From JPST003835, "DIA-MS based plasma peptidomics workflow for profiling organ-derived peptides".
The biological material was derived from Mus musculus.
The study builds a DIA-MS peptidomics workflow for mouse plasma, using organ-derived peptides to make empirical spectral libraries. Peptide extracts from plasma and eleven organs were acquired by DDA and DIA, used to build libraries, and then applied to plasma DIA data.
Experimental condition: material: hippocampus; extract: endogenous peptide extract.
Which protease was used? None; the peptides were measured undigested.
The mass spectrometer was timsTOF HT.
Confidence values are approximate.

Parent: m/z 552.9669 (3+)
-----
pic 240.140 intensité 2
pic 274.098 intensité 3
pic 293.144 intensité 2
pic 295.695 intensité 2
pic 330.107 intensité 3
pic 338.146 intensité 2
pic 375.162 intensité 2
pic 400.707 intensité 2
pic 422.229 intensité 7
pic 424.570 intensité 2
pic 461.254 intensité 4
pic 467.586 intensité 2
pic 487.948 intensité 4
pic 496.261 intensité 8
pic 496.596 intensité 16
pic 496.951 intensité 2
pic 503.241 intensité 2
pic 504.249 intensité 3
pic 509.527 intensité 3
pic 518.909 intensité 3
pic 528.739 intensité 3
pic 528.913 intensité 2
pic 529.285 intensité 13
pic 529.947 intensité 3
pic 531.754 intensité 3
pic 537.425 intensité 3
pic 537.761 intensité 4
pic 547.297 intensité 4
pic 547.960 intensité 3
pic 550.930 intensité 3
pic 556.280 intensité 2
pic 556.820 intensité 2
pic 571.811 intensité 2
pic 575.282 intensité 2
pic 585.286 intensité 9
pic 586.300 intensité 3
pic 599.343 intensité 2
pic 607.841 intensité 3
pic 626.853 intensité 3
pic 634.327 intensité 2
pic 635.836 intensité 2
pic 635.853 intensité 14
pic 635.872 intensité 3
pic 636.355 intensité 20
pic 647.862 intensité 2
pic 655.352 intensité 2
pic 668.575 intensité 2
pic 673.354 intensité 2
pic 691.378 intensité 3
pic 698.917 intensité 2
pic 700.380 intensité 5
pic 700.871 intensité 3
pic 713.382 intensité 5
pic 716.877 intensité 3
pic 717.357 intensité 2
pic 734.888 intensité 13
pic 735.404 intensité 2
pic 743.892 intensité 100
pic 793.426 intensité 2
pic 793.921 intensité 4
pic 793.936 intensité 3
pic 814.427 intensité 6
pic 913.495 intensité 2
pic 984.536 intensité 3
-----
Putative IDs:
1. AVSEGTKAVTKYTSSK (prob. 0.99)
PTMs: none | Elemental formula: C71H121N19O26 | Intensity explained: 65% | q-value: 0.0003
Fragment assignments: y5++ at 293.144; y4 at 422.229; y14+++ at 496.261; y15+++ at 529.285; parent-NH3+++ at 547.297; y10++ at 556.820; y5 at 585.286; y12-H2O++ at 626.853; y12++ at 635.853; y12++ isotope at 636.355; b7-H2O at 655.352; b7 at 673.354; y13-H2O++ at 691.378; y13++ at 700.380; y6 at 713.382; y14-H2O++ at 734.888; y14++ at 743.892; y15++ at 793.426; y15++ isotope at 793.921; y7 at 814.427; y8 at 913.495; y9 at 984.536